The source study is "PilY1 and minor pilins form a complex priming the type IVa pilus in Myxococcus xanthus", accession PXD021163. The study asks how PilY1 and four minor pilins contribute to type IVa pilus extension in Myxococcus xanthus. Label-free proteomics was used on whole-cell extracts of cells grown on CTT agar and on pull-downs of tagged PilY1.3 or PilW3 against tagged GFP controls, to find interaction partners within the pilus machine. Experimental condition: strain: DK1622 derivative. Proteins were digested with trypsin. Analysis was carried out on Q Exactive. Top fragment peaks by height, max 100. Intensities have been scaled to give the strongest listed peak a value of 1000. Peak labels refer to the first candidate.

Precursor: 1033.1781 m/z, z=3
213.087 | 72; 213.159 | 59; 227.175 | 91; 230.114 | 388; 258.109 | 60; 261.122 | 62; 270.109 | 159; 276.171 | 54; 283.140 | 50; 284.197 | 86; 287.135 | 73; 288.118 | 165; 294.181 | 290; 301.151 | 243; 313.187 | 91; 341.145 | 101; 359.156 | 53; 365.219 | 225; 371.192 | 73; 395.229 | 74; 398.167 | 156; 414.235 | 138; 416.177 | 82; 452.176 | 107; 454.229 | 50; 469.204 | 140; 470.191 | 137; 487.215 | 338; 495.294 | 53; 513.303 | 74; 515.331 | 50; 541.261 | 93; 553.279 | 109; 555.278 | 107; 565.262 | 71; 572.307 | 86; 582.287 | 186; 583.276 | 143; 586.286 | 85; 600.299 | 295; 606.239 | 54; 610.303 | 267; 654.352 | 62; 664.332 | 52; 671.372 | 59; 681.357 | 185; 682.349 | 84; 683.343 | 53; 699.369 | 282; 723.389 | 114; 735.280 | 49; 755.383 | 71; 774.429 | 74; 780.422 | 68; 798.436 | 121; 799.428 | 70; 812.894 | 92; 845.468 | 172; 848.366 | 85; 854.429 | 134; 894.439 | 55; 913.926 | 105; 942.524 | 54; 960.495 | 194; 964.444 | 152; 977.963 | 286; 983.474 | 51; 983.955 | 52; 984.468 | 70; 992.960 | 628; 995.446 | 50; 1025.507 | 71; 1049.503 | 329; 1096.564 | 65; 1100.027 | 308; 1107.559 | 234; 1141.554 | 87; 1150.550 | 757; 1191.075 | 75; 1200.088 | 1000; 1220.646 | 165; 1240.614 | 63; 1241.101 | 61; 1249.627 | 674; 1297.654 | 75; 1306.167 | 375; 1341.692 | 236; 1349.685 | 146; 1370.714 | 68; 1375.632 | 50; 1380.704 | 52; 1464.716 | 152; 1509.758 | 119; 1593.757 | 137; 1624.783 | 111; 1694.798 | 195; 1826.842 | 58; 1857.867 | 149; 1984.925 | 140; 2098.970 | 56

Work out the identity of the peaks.
y2 +FK 294.181
y3 +A 365.219
y5 +GM 553.279
y6 +G 610.303
y7 +L 723.389
y8 +M 854.429
y9 +E 983.474
y10 +L 1096.564
y12 +QR 1380.704
y13 +E 1509.758
y13++ 755.383
y14 +D 1624.783
y14++ 812.894
y16 +SD 1826.842
y16++ 913.926
y17++ +T 964.444
y18 +G 1984.925
y18++ 992.960
y19++ +L 1049.503
y20++ +T 1100.027
y21++ +T 1150.550
y22++ +V 1200.088
y23++ +V 1249.627
y24++ +L 1306.167
y25++ +A 1341.692
b3 +GET 288.118
b4 +Q 416.177
b5 +A 487.215
b6 +L 600.299
b7 +V 699.369
b8 +V 798.436
y2-H2O 276.171
y18-H2O++ 983.955
y21-H2O++ 1141.554
y22-H2O++ 1191.075
y23-H2O++ 1240.614
y23-NH3++ 1241.101
y24-NH3++ 1297.654
b3-H2O 270.109
b4-H2O 398.167
b5-H2O 469.204
b5-NH3 470.191
b6-H2O 582.287
b6-NH3 583.276
b7-H2O 681.357
b7-NH3 682.349
b8-H2O 780.422
a6 572.307
a7 671.372
internal LV 213.159
internal TQ 230.114
internal EQ 258.109
internal TQA-H2O 283.140
internal ALV 284.197
internal TQA 301.151
internal QAL 313.187
internal ETQ-H2O 341.145
internal ETQ 359.156
internal TQAL 414.235

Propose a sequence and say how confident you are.
GETQALVVTTLGTSDDEQRLEMLGGMAFK - 99%

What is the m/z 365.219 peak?
The ion observed at m/z 365.219 is y3. It represents the last 3 residues (AFK), charge 1+.

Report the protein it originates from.
Polyribonucleotide nucleotidyltransferase (pnp, Q1DAM1), residues 346 to 374.

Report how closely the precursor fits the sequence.
The computed m/z is 1033.1775; the error is therefore +0.6 ppm.

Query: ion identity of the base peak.
m/z 1200.088 is y22++: the last 22 residues (VTTLGTSDDEQRLEMLGGMAFK), charge 2+.